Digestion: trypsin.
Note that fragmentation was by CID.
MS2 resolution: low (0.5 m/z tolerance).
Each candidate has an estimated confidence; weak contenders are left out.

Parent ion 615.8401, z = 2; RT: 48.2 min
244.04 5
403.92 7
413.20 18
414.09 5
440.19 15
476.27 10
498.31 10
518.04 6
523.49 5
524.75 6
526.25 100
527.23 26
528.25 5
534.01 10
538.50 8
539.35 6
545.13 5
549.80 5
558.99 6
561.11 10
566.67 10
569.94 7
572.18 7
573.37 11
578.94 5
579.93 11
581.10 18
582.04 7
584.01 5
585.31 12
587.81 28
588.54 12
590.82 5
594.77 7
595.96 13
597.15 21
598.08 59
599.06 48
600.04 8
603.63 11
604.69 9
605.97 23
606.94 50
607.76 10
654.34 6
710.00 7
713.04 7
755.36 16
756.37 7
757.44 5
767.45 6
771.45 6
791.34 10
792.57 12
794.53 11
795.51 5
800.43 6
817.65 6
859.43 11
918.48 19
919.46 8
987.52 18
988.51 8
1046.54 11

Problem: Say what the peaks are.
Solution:
244.04 → y2
440.19 → y4
539.35 → y5
654.34 → y6
755.36 → y7
918.48 → y8
1046.54 → y10
476.27 → b5
791.34 → b8
987.52 → b10
606.94 → p-H2O++
756.37 → y7 isotope
919.46 → y8 isotope
988.51 → b10 isotope

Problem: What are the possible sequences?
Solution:
* ALGAYTDVPVPK - 99%